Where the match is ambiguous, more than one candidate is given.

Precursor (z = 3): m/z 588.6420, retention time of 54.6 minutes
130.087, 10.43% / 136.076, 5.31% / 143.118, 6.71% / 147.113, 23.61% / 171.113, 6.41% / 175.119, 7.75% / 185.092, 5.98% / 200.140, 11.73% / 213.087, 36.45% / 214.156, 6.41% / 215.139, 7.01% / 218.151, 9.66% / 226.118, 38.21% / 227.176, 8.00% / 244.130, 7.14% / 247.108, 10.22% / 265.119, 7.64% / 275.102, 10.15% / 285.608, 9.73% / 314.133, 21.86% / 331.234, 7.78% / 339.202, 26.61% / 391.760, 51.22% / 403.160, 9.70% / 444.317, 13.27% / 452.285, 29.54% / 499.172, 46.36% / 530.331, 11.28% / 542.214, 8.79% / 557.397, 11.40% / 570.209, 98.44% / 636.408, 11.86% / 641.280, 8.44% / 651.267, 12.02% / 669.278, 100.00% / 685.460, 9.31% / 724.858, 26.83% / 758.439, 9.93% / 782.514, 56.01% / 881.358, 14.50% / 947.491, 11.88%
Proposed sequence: (+57.02)-GSC(+57.02)HAVPDTPQILLAK - leaning or GSC(+57.02)H(+57.02)AVPDTPQILLAK - doubtful
Positional isomers that this scan does not fully resolve.
Peak labels (first sequence): y1+ +K (147.113), y2+ +A (218.151), y3+ +L (331.234), y4+ +L (444.317), y5+ +I (557.397), y6+ +Q (685.460), y7+ +P (782.514), y7++ (391.760), b4+ (499.172), b5+ +A (570.209), b5++ (285.608), b6+ +V (669.278), b8+ +PD (881.358), y1-NH3+ (130.087), y2-H2O+ (200.140), b6-H2O+ (651.267), a5+ (542.214), a6+ (641.280), internal AV-CO (143.118), internal AV (171.113), internal PD-CO (185.092), internal PD (213.087), internal PQ (226.118), internal IL (227.176), internal PDT (314.133), internal PQI (339.202), internal PQIL (452.285), internal PQILLA (636.408)

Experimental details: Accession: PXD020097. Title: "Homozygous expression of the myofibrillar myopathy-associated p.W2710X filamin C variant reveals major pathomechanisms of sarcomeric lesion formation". Sample origin: Mus musculus. Sample conditions: material: soleus muscle fiber sarcoplasm, laser-microdissected; extract: tryptic digest. Protein cleavage by trypsin. Data acquired on Q Exactive.